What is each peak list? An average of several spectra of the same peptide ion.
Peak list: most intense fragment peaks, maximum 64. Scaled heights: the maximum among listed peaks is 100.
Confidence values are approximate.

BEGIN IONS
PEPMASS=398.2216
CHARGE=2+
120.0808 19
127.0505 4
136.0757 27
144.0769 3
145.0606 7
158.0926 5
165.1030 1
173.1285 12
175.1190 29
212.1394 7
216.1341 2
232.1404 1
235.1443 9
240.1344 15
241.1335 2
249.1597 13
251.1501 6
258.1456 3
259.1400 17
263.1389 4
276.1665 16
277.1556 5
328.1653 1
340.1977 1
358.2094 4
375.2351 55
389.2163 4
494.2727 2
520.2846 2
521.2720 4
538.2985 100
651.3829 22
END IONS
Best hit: GSLYVTR
Estimated confidence: very strong
Modified residues: none | Molecular formula: C35H58N10O11 | Theoretical neutral mass: 794.4287 Da | Bond coverage: 5 of 6 | From protein: Quinone oxidoreductase 1 (qorA, P28304) | Position in protein: 257-263 | Residues whose order the peaks leave open: G1-S2
Labelled peaks: 538.2985 [y4]; 375.2351 [y3]; 175.1190 [y1]; 136.0757 [imm Y]; 651.3829 [y5]; 259.1400 [y2-NH3]; 276.1665 [y2]; 240.1344 [b3-H2O]; 249.1597 [internal-LY-CO]; 235.1443 [internal-YV-CO]; 145.0606 [b2]; 158.0926 [y1-NH3]; 277.1556 [internal-LY]; 263.1389 [internal-YV]; 127.0505 [b2-H2O]; 521.2720 [y4-NH3]; 389.2163 [parent-H2O++]; 358.2094 [y3-NH3]; 258.1456 [b3]; 241.1335 [b3-H2O iso1]; 520.2846 [y4-H2O]

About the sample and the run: Species of origin: Escherichia coli. Fragmentation = HCD.